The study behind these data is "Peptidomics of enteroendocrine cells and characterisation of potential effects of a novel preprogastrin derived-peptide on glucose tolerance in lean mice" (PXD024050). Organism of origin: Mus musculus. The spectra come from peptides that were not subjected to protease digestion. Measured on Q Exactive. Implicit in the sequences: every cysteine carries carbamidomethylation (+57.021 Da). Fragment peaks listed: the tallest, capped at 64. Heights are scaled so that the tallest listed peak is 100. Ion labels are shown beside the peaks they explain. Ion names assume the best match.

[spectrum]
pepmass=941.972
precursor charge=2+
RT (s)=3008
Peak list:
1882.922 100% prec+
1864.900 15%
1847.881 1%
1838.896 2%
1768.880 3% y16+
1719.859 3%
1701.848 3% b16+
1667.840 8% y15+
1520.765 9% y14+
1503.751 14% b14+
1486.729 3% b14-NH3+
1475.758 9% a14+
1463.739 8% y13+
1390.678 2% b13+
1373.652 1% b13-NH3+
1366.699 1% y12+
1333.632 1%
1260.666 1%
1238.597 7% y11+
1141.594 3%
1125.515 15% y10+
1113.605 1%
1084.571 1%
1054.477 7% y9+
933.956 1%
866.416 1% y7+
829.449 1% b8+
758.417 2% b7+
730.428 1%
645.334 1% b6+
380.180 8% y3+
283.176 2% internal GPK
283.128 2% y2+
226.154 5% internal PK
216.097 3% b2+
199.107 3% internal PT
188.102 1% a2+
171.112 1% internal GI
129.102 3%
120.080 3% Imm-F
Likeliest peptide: NTFGPKIAGMCRGIPTY (confidence 0.99)
Elemental formula: C83H131N23O23S2; Calculated mass: 1881.9230 Da; Bond coverage: 13 of 16; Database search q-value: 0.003; From protein: Gastrokine-1 (Gkn1, Q9CR36); Residues: 130-146; Protein's organism: Mus musculus; Residues the ladder does not order: G9-M10, C11-G13